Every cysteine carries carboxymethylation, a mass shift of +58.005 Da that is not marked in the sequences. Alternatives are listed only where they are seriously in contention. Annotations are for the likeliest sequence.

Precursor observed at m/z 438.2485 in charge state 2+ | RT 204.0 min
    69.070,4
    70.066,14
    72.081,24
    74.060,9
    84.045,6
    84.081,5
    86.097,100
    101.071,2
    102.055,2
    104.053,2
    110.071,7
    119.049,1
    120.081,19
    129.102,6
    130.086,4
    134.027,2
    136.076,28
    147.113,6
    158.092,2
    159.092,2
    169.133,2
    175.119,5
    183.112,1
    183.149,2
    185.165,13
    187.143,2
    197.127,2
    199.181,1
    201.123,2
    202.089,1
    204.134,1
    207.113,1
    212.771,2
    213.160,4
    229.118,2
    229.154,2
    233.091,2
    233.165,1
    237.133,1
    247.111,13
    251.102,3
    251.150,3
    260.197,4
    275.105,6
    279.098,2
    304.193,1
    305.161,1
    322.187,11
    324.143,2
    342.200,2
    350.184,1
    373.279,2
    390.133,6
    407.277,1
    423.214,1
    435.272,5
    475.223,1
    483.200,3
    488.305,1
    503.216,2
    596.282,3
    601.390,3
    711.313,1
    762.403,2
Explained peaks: y1 at 147.113 | y2 at 260.197 | y3 at 373.279 | y4 at 488.305 | y5 at 601.390 | y6 at 762.403 | b2 at 275.105 | b4 at 503.216 | y1-H2O at 129.102 | y1-NH3 at 130.086 | a2 at 247.111 | a4 at 475.223 | LDI internal at 342.200 | CLD internal at 390.133 | imm K-NH3 at 84.081 | imm L/I at 86.097
Proposed sequence: ICLDILK
Conf.: about even
Next best: ICLDIIK (about even)
Precursor neutral mass: 874.482 Da

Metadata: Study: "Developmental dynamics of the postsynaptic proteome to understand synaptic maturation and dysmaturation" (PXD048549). Species in the dataset: Callithrix jacchus and Mus musculus. Conditions of this sample: health: normal; time: adult; extract: postsynaptic density fraction. Proteins were digested with trypsin. Fragmentation by HCD; spectra measured on Q Exactive HF-X.